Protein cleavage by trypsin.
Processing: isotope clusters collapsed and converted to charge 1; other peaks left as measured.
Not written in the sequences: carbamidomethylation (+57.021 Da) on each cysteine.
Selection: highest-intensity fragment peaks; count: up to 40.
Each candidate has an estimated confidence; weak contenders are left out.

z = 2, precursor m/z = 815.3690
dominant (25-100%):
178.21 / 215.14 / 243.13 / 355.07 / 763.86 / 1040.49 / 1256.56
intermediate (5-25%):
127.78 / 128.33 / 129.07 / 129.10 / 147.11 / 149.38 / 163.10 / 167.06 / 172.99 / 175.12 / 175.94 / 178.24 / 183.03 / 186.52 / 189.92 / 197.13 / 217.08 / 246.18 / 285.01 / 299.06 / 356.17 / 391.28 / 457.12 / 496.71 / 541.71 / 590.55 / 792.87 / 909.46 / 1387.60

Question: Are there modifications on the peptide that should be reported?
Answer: Negative.

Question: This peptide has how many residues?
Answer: The peptide has 13 residues.

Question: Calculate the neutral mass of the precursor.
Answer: Taking the proton mass 1.00728 off the m/z and then multiplying by 2 gives 1628.723 Da.

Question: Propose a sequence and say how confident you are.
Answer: EIMSEMNCEFIVK, very high, 99%

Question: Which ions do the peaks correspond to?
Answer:
147.11 y1
246.18 y2
909.46 y7
1040.49 y8
1256.56 y10
1387.60 y11
243.13 b2
129.10 y1-H2O
356.17 b3-H2O
215.14 a2
217.08 int SE

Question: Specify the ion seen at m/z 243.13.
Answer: m/z 243.13 is b2: the first 2 residues (EI), charge 1+.

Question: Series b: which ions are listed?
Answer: b2.

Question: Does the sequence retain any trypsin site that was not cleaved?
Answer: No.